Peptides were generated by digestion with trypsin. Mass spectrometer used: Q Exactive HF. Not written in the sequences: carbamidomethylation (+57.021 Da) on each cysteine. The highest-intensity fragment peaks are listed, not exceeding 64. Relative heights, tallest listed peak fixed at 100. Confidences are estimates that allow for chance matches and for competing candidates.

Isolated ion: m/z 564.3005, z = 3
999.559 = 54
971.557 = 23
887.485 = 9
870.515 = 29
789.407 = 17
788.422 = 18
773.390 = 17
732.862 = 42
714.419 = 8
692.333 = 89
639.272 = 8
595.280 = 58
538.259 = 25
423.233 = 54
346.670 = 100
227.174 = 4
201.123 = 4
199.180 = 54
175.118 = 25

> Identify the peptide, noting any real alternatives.
#1 IIARPYVGEPGN(+0.98)FTR, probability 0.99

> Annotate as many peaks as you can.
346.670 y6 2+; 692.333 y6; 595.280 y5; 199.180 a2; 423.233 y3; 999.559 b9; 732.862 y13 2+; 870.515 b8; 538.259 y4; 175.118 y1; 971.557 a9; 789.407 y14 2+; 714.419 b6; 227.174 b2

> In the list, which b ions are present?
b2, b6, b8 and b9.

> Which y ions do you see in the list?
y1, y3, y4, y5, y6, y13 and y14.

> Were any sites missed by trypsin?
Count: 0.